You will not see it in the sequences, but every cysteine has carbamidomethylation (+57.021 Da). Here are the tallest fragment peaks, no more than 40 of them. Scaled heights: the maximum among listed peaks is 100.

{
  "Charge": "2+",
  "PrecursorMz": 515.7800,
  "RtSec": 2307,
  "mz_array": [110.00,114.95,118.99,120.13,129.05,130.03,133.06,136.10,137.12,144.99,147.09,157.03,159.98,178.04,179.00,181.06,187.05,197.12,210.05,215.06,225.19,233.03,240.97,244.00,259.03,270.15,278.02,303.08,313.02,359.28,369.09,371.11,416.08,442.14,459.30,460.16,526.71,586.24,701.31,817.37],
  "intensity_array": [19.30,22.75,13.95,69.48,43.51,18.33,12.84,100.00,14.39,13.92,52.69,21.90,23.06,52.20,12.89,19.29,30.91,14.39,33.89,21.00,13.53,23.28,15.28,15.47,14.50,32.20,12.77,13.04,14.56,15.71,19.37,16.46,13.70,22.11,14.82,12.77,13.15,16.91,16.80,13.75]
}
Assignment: QDSLQKSPK, probability 60%; or EEAELVKGR, probability 5%
The fragments do not clearly separate these candidates.
Identified fragments, taking the likeliest candidate:
y1-18 129.05
y1 147.09
b2 or y2 244.00
a3 303.08
b3-18 313.02
y4 459.30

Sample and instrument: The peptides come from proteins digested with trypsin. Tandem mass spectra were obtained by HCD. The fragment scans are low resolution (about ±0.5 m/z).